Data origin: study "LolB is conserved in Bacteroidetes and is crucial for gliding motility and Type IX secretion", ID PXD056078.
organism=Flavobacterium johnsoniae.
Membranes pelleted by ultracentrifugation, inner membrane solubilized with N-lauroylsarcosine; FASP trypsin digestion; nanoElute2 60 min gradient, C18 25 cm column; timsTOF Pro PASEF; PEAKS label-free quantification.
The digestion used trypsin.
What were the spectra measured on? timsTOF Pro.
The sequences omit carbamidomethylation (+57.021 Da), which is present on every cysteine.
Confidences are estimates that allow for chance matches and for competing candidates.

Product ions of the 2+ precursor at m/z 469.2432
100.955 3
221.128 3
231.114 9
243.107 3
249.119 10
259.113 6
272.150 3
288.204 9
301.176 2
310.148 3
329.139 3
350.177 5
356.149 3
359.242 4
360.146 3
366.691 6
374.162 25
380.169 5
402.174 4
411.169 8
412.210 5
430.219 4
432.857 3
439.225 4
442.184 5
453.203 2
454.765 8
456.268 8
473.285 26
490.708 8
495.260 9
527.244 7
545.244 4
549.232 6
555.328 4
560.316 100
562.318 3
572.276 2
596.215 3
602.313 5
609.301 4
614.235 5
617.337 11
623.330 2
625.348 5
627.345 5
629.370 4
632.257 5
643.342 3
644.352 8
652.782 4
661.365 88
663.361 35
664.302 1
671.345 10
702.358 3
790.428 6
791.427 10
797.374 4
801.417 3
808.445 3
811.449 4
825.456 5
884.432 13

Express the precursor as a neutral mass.
936.472 Da, calculated as (m/z − 1.00728) × 2.

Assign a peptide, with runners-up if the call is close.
{"EFTSNAIR": "firm, 99%"}

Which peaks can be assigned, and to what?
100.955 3 none
221.128 3 none
231.114 9 none
243.107 3 none
249.119 10 none
259.113 6 none
272.150 3 y5-NH3 2+
288.204 9 y2
301.176 2 none
310.148 3 none
329.139 3 none
350.177 5 none
356.149 3 none
359.242 4 y3
360.146 3 none
366.691 6 none
374.162 25 none
380.169 5 none
402.174 4 none
411.169 8 none
412.210 5 none
430.219 4 none
432.857 3 none
439.225 4 none
442.184 5 none
453.203 2 none
454.765 8 none
456.268 8 none
473.285 26 y4
490.708 8 none
495.260 9 none
527.244 7 none
545.244 4 none
549.232 6 none
555.328 4 none
560.316 100 y5
562.318 3 none
572.276 2 none
596.215 3 none
602.313 5 none
609.301 4 none
614.235 5 none
617.337 11 none
623.330 2 none
625.348 5 none
627.345 5 none
629.370 4 none
632.257 5 none
643.342 3 none
644.352 8 none
652.782 4 none
661.365 88 y6
663.361 35 none
664.302 1 none
671.345 10 none
702.358 3 none
790.428 6 y7-H2O
791.427 10 none
797.374 4 none
801.417 3 none
808.445 3 none
811.449 4 none
825.456 5 none
884.432 13 none

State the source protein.
Trigger factor (SAMN05444388_101211, A0A1M5G1I2), residues 364 to 371.